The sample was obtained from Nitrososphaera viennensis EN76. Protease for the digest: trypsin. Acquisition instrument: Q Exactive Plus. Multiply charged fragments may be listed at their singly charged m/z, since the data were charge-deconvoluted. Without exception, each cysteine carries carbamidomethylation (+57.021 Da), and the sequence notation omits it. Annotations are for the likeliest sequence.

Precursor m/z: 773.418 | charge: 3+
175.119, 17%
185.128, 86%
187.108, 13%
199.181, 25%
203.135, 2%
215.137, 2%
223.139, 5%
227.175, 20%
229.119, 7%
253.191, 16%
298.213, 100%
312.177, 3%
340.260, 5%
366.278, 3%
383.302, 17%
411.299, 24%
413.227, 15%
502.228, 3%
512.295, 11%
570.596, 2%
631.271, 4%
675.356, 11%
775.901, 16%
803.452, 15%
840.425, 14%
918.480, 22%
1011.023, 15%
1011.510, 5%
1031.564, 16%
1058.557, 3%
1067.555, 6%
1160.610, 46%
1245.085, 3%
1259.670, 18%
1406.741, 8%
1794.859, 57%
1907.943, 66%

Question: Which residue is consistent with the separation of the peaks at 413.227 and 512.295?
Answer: The separation is 99.068, consistent with valine (V) at residue mass 99.068.

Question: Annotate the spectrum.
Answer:
175.119,y1
185.128,b2
199.181,internal LL-CO
227.175,internal LL
229.119,internal LD
298.213,b3
312.177,y2
340.260,internal LLL
383.302,a4
411.299,b4
413.227,y3
512.295,y4
675.356,y5
775.901,y13 2+
803.452,y6
840.425,y14 2+
918.480,y7
1011.023,y17 2+
1031.564,y8
1058.557,y18-H2O 2+
1067.555,y18 2+
1160.610,y9
1259.670,y10
1406.741,y11
1794.859,y15
1907.943,y16

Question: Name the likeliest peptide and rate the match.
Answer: IALLLDEGSFVEIDKYVTHR, very strong, 99%